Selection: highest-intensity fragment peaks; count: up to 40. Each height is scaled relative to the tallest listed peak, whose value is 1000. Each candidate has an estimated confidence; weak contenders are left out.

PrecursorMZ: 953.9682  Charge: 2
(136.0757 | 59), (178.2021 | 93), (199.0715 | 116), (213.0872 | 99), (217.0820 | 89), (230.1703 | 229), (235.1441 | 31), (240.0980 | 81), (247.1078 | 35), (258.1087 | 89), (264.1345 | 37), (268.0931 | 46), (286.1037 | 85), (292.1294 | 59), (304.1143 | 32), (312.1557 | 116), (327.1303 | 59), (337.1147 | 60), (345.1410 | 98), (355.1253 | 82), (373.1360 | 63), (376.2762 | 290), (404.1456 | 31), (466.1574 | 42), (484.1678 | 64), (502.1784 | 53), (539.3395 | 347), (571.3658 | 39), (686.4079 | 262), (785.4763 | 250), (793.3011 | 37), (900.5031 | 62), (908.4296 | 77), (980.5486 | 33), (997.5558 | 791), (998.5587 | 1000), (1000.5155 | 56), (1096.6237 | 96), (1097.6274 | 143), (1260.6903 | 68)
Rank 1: ESSSEQYVPDVFYK[+229.1629] - 99%
Mods: a TMT 6/10/11-plex tag on K14; Elemental formula: C84[13C]4H128N17[15N]O29; Calculated monoisotopic mass: 1905.9199 Da; Error: +1.0 ppm; Matched intensity: 65%; Bonds covered: 9 of 13; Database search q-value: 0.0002; From protein: Nuclear protein localization protein 4 homolog (Nploc4, P60670); Location: 414-427; Organism: Mus musculus; Precursor neutral mass: 1905.922 Da; Order not fixed by the main ion series: E1-S2, S4-Y7
Explained peaks: y1 = 376.28; y2 = 539.34; y3 = 686.41; y4 = 785.48; y5 = 900.50; y6 = 997.56; y7 = 1096.62; b2 = 217.08; b3 = 304.11; b2-H2O = 199.07; b3-H2O = 286.10; b4-H2O = 373.14; b5-H2O = 502.18; b7-H2O = 793.30; int. PD = 213.09; int. EQ-H2O = 240.10; int. EQ = 258.11; int. QY-CO = 264.13; int. QY = 292.13; int. VPD = 312.16; int. SEQ-H2O = 327.13; int. SEQ = 345.14; imm. Y = 136.08; whole tag = 230.17

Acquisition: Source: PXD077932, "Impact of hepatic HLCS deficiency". Sample origin: Mus musculus. Recorded for this sample: run type: fraction series; material: liver; genotype: Hlcs floxed; time: 24 h fasted; tmt mix: eGFP-injected control and iCre-injected Hlcs liver knockout; fraction: 18. Protein cleavage by trypsin. Spectra from Orbitrap Fusion Lumos, fragmentation method HCD.